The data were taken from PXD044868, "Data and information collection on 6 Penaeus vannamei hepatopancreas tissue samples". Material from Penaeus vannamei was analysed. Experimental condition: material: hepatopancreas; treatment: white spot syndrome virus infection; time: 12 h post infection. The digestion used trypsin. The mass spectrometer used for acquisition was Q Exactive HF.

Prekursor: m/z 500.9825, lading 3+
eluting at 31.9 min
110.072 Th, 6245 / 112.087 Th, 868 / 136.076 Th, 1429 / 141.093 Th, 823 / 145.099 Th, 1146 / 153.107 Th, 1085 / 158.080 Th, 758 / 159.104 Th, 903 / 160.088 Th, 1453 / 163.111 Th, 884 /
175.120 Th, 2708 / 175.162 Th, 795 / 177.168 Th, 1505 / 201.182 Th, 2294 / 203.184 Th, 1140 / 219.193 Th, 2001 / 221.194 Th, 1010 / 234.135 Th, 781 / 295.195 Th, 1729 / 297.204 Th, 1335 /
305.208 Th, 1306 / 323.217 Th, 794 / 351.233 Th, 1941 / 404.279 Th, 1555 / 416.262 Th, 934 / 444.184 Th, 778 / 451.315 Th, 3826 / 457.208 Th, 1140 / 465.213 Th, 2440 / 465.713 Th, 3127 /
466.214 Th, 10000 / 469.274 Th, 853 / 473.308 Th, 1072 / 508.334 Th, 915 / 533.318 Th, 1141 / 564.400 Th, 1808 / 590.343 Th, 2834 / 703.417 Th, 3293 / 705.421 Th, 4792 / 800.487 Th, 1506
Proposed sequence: [iTRAQ8plex]-VGEPIHLK[iTRAQ8plex]
Certainty: 75%
Neutral mass: 1499.926 Da
Matched peaks: 110.072 = immonium H, 351.233 = y3^2+, 404.279 = b1, 451.315 = y1, 469.274 = b6^2+, 564.400 = y2, 590.343 = b3